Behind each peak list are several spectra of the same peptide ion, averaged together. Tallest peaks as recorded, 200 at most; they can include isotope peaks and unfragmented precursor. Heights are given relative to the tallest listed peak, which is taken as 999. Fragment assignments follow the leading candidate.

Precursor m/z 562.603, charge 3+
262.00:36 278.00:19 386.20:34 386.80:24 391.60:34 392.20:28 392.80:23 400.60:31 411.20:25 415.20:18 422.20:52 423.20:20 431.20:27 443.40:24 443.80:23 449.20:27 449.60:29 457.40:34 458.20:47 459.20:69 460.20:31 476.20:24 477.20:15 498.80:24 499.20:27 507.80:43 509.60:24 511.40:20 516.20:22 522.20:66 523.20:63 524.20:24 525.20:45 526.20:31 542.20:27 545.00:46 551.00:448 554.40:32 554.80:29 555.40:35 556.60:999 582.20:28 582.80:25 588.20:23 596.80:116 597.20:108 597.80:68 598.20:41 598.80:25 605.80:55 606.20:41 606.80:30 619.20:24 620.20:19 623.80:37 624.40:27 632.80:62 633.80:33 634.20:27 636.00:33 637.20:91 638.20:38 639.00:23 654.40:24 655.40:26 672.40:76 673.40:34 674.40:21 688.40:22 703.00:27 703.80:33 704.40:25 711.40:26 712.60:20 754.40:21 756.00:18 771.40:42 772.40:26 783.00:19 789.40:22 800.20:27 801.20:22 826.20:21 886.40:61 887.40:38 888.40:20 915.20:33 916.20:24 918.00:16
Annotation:
422.20 y3
423.20 y3 M+1
476.20 b4
556.60 prec-H2O+++
596.80 y10-H2O++
637.20 y5
638.20 y5 M+1
672.40 b6
673.40 b6 M+1
771.40 b7
772.40 b7 M+1
886.40 b8
887.40 b8 M+1
Putative peptide: QAYLPVVDYNTC(cam)SR, very strong
Formula: C73H112N20O24S
Monoisotopic mass: 1684.7879 Da
Share of listed intensity explained: 37%
Bond coverage: 6 of 13
Order not fixed by the main ion series: Q1-L4, P5-V6, N10-T11, C12-R14

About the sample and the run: The specimen is from Danio rerio. Fragmentation used: CID. The fragment scans are low resolution (about ±0.5 m/z).